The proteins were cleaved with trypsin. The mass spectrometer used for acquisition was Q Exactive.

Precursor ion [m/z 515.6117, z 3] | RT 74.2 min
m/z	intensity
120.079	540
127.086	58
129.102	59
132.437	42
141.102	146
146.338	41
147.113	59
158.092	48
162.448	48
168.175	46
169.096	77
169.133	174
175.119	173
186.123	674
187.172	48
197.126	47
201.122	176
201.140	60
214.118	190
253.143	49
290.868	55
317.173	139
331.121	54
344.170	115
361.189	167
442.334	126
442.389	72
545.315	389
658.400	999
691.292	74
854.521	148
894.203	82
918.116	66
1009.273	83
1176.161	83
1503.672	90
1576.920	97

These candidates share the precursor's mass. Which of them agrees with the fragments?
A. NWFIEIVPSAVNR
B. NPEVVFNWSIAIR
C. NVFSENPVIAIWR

Candidate C. Matches among the b and y ions: 1 for A, 1 for B and 7 for C.

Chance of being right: 99%
Peaks accounted for:
658.400  y5
186.123  a2
120.079  immonium F
545.315  y4
214.118  b2
169.133  PV-CO internal
175.119  y1
361.189  b3
854.521  y7
344.170  y2-NH3
691.292  b6
331.121  SEN internal
158.092  y1-NH3
197.126  PV internal